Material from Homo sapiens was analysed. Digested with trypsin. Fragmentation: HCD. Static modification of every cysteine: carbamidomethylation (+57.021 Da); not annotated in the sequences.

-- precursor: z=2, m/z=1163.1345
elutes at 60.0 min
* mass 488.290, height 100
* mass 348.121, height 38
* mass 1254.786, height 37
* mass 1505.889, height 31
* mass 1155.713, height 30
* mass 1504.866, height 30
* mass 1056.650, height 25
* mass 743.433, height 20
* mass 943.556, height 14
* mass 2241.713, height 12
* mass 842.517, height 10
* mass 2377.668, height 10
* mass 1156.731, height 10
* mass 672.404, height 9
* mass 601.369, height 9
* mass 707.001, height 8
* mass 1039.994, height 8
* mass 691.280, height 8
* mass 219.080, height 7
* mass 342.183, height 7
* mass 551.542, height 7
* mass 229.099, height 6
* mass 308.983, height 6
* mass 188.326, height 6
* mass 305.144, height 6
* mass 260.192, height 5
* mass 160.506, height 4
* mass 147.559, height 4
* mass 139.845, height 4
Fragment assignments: 488.290 y4, 601.369 y5, 672.404 y6, 842.517 y8, 943.556 y9, 1056.650 y10, 1155.713 y11, 1254.786 y12, 1504.866 y14, 219.080 b2, 348.121 b3, 691.280 b6-NH3, 229.099 int. PM, 342.183 int. LPM
Suggested sequence: SMEVNFLSYVVLTVAALPMLK
ID confidence: 99%
Lower-ranked matches: n/a
PTMs: none | Molecular formula: C108H177N23O29S2 | Monoisotopic mass: 2324.2524 Da | Precursor mass error: +0.9 ppm | Bonds covered: 11 of 20 | Organism: Homo sapiens | Observed mass: 2324.254 Da | Residues the ladder does not order: S1-M2, V4-L7, S8-Y9, V14-A15, P18-K21